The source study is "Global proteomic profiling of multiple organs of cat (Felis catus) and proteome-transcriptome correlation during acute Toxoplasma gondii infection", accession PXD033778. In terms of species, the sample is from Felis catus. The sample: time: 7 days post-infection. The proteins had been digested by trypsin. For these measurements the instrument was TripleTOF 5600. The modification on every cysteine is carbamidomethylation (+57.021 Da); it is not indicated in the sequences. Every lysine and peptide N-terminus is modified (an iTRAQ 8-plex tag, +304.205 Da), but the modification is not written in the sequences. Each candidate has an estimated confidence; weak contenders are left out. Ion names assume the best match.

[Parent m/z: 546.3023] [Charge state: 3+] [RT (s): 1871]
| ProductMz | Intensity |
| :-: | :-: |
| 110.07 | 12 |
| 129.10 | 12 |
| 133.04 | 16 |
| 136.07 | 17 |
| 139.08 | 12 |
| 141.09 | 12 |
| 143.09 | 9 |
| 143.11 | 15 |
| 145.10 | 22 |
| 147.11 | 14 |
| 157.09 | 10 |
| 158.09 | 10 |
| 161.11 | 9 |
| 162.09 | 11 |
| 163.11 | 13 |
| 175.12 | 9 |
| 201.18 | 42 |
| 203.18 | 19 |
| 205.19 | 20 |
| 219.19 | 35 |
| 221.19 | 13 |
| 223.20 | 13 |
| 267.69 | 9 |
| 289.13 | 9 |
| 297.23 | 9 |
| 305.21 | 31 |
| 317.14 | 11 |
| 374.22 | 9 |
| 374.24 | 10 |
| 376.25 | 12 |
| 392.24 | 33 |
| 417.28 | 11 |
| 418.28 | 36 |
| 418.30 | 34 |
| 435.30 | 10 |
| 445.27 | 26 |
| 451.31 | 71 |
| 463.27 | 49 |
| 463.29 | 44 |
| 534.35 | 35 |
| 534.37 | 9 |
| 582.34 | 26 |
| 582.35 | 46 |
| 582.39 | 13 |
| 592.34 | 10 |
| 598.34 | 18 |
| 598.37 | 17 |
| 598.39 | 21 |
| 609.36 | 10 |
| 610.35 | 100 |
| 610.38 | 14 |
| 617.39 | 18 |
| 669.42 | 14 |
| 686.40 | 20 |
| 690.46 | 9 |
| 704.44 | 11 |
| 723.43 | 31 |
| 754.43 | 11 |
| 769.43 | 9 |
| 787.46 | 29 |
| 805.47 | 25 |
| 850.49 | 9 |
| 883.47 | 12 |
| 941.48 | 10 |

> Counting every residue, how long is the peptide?
It contains 9 residues.

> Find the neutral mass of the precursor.
1635.885 Da; that is (m/z − 1.00728) times 3.

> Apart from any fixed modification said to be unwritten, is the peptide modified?
Yep: oxidation on M8.

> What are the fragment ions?
y1 +K (451.31), y2 +M(+15.99) (598.34), y4 +GV (754.43), b1 +S (392.24), b2 +A (463.29), b3 +F (610.35), b4 +L (723.43), b5 +C (883.47), b2-H2O (445.27), b3-H2O (592.34), a3 (582.35), immonium C(cam) (133.04), intact tag (305.21)

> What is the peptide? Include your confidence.
SAFLCGVM(+15.99)K (0.99)

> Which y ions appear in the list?
y1, y2 and y4.